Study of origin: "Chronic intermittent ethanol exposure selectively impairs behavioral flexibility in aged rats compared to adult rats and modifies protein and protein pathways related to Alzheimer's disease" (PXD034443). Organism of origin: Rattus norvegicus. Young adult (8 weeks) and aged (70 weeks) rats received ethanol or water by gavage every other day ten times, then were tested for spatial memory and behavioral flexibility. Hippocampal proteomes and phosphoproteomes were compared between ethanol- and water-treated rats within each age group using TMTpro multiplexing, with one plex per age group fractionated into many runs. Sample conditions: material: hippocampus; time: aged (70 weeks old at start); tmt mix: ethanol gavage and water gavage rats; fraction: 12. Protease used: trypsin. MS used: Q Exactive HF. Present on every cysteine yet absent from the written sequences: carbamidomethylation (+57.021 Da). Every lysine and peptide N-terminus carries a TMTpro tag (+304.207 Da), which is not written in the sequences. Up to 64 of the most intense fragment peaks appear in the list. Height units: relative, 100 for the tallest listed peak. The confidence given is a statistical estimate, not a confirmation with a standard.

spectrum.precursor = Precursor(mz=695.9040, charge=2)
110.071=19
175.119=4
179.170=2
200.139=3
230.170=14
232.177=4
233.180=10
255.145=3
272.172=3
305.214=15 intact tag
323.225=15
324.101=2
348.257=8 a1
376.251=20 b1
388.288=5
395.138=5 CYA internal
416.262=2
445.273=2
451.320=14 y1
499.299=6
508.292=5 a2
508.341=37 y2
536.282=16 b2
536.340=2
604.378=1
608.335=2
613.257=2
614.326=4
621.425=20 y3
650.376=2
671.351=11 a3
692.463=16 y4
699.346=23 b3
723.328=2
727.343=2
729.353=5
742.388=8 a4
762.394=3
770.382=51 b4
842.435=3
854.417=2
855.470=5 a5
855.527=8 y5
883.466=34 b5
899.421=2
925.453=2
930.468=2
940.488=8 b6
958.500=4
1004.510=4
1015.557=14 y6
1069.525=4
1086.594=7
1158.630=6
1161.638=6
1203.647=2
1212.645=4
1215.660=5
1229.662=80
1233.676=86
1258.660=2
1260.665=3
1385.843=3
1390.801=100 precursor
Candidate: ACYAIGK
Reliability: 99%
Other contenders: none close
Modified residues: only the fixed ones
Chemical formula: C50[13C]14H105N11[15N]4O16S
Theoretical neutral mass: 1389.7936 Da
Mass error: -0.1 ppm
Matched intensity: 55%
Bond coverage: 6 of 6
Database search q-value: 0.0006
Neutral mass: 1389.793 Da
Termini: one end was not made by the enzyme